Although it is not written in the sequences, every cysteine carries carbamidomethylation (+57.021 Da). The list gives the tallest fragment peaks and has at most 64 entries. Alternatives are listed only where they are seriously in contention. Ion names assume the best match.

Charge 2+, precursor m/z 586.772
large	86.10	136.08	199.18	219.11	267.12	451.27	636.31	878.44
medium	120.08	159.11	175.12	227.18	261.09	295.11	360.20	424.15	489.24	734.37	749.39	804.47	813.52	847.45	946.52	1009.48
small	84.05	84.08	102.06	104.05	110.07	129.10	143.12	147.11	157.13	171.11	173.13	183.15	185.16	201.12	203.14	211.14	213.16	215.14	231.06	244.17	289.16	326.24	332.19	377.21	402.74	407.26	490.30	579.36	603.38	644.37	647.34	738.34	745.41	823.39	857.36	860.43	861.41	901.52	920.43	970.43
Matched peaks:
mz,ion
175.12,y1
289.16,y2
360.20,y3
489.24,y4
636.31,y5
749.39,y6
878.44,y7
1009.48,y8
295.11,b2
424.15,b3
860.43,y7-H2O
861.41,y7-NH3
267.12,a2
261.09,internal ME
84.05,imm. E-H2O
86.10,imm. L/I
102.06,imm. E
104.05,imm. M
120.08,imm. F
136.08,imm. Y
Best match: YMEIFEANR - almost certain, 99%
Share of listed intensity explained: 54%
Bond coverage: 8 of 8
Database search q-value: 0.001
Precursor neutral mass: 1171.529 Da

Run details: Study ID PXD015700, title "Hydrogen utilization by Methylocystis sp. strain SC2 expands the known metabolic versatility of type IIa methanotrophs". Sampled organism(s): Methylocystis hydrogenophila. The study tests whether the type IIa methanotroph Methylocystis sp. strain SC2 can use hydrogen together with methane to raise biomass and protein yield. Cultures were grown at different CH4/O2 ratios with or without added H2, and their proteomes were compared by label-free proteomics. Conditions of this sample: strain: SC2; material: cells. enzyme=trypsin. The peptides were measured on Q Exactive.